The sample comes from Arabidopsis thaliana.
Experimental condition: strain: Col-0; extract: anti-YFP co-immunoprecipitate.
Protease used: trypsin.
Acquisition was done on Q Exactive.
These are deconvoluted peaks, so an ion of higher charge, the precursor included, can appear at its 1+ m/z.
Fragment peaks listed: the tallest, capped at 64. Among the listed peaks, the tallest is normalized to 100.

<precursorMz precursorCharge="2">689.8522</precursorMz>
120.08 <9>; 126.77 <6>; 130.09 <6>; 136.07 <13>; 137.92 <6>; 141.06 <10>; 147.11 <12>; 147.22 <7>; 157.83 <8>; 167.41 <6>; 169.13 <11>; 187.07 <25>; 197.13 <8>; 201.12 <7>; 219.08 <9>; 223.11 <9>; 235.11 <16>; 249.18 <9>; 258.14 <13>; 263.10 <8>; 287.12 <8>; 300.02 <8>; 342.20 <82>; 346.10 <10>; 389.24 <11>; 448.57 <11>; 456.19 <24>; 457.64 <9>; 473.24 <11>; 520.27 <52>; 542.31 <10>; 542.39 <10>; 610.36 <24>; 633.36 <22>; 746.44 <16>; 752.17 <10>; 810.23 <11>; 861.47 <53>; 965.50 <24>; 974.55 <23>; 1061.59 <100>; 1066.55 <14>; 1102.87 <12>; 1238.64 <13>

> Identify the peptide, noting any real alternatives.
GEMSLDILMIEK (confidence 99%)

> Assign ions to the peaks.
147.11 = y1, 389.24 = y3, 520.27 = y4, 633.36 = y5, 746.44 = y6, 861.47 = y7, 974.55 = y8, 1061.59 = y9, 187.07 = b2, 130.09 = y1-NH3, 258.14 = y2-H2O, 201.12 = int(SL), 219.08 = int(MS), 342.20 = int(LDI), 473.24 = int(DILM)

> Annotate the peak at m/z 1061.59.
The annotation at m/z 1061.59 is y9, which stands for the last 9 residues (SLDILMIEK), charge 1+.

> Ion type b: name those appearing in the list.
b2.